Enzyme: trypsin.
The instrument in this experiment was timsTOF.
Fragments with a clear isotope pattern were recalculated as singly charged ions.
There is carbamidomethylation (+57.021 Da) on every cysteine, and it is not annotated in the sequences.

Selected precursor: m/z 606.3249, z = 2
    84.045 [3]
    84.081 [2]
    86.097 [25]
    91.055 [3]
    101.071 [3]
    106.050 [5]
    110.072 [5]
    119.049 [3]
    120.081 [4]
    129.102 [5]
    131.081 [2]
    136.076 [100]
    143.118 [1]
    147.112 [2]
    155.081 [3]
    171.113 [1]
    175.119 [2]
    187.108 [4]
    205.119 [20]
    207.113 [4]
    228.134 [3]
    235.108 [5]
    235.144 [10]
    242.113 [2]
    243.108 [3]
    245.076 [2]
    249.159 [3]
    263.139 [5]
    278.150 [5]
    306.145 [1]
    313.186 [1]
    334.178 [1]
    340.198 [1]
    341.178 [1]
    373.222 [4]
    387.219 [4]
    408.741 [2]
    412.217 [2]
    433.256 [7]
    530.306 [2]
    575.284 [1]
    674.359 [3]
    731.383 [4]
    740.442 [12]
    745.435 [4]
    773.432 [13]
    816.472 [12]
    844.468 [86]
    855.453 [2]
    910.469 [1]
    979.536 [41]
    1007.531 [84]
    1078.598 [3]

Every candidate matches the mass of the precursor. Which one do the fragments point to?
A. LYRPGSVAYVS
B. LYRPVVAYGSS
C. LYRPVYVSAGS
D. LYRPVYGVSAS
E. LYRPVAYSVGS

Answer: A

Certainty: very strong
What each peak is: {"imm(Y)": 136.076, "b8": 844.468, "b9": 1007.531, "a9": 979.536, "imm(L/I)": 86.097, "y2": 205.119, "b7": 773.432, "a8": 816.472, "int. YV-CO": 235.144, "b3": 433.256, "y1": 106.050, "int. AY": 235.108, "int. YV": 263.139, "int. AY-CO": 207.113, "b7^2+": 387.219, "a7": 745.435, "y2-H2O": 187.108, "int. PG": 155.081, "a2": 249.159, "b6": 674.359, "int. PGS": 242.113, "b4": 530.306, "int. PGSVA": 412.217, "int. VAY": 334.178, "int. VA": 171.113, "int. PGSVAY": 575.284, "int. VA-CO": 143.118}